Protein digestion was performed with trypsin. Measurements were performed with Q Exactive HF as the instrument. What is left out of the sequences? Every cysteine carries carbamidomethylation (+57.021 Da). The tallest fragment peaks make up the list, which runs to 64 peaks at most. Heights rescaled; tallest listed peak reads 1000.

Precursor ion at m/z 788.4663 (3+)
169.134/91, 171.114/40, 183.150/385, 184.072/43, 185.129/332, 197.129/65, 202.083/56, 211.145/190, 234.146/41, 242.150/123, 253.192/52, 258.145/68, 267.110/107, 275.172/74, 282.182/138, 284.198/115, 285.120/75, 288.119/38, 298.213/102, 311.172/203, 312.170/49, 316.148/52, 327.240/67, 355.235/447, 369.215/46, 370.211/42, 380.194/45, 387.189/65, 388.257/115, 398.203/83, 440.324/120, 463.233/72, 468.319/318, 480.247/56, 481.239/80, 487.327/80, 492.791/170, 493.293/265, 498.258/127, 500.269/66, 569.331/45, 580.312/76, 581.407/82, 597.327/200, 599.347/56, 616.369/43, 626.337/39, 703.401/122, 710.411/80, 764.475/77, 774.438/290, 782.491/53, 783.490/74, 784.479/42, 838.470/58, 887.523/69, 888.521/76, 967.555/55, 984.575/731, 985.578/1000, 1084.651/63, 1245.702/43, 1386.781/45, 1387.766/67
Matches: {"AIIGIISNPVNSTVPIASEVLQK": "99%"}
Modifications: none; Calculated mass: 2362.3472 Da; Explained intensity: 67%; Bond coverage: 13 of 22
Labelled peaks:
- internal PV-CO, 169.134
- internal IG, 171.114
- internal PI-CO, 183.150
- internal SN-H2O, 184.072
- b2, 185.129
- internal PV, 197.129
- internal SN, 202.083
- internal PI, 211.145
- internal LQ, 242.150
- y2-NH3, 258.145
- y2, 275.172
- internal PIA, 282.182
- internal IIG, 284.198
- internal ASE, 288.119
- b3, 298.213
- internal NPV, 311.172
- a4, 327.240
- b4, 355.235
- internal PIAS, 369.215
- internal ASEV, 387.189
- y3, 388.257
- internal SNPV, 398.203
- a5, 440.324
- b5, 468.319
- y4, 487.327
- y9^2+, 492.791
- internal PIASE, 498.258
- b6, 581.407
- internal PIASEV, 597.327
- y5-NH3, 599.347
- y5, 616.369
- y6, 703.401
- b8-H2O, 764.475
- y7, 774.438
- y8, 887.523
- y8 13C, 888.521
- y9-NH3, 967.555
- y9, 984.575